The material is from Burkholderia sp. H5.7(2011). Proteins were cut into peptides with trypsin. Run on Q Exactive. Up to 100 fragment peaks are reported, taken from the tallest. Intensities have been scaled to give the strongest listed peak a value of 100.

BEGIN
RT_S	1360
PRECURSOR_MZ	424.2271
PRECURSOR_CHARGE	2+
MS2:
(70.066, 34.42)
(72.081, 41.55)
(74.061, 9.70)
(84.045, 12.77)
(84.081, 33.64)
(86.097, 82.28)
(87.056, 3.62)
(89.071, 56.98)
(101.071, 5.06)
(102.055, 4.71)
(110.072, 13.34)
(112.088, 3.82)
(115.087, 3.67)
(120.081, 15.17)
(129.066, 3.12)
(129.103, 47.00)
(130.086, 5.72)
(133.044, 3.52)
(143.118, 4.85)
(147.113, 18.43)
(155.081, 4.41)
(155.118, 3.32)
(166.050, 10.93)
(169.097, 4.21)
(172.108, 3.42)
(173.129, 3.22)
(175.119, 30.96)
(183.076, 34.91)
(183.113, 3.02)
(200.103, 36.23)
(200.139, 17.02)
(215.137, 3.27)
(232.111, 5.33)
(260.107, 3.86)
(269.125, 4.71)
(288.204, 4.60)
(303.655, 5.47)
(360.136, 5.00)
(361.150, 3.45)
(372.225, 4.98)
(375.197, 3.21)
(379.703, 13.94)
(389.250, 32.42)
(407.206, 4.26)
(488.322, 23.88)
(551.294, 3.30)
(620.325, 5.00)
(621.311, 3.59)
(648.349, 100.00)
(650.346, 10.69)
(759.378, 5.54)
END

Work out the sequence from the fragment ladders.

Precursor neutral mass is 846.440 Da (m/z 424.2271, charge state 2+).

The y ions, taken from the C-terminus, build up from water plus a proton (19.018):
y1 175.119: +156.101 = R
y2 288.204: +113.085 = L/I
y3 389.250: +101.046 = T
y4 488.322: +99.072 = V
y5 648.349: +160.027 = C(+57.02)
End of the y ladder to MH+: 199.10 = a gap, perhaps A + Q

Stepping through the b ions from the N-terminus, beginning from a proton (1.007):
b2 200.103: +199.096 = a gap, perhaps A + Q
b3 360.136: +160.033 = C(+57.02)

These singly charged ions give only part of the sequence: {199.096}C[Carbamidomethyl]VTLR. Read L as L or I.

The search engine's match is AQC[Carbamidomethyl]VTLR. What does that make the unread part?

Gap 199.096 -> AQ (199.096)
The peptide's calculated mass is 846.438 Da.

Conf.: 99%
Interpreted peaks: Imm-V 72.08; Imm-T 74.06; Imm-Q-NH3 84.05; Imm-L/I 86.10; Imm-Q 101.07; Imm-R-NH3 112.09; Imm-C(cam) 133.04; a(2) 172.11; y(1) 175.12; b(2)-NH3 183.08; b(2) 200.10; internal TL 215.14; internal C[Carbamidomethyl]V-CO 232.11; internal C[Carbamidomethyl]V 260.11; y(2) 288.20; b(3) 360.14; y(3)-NH3 372.23; y(6)-H2O^2 379.70; y(3) 389.25; y(4) 488.32; y(5) 648.35; y(6)-NH3 759.38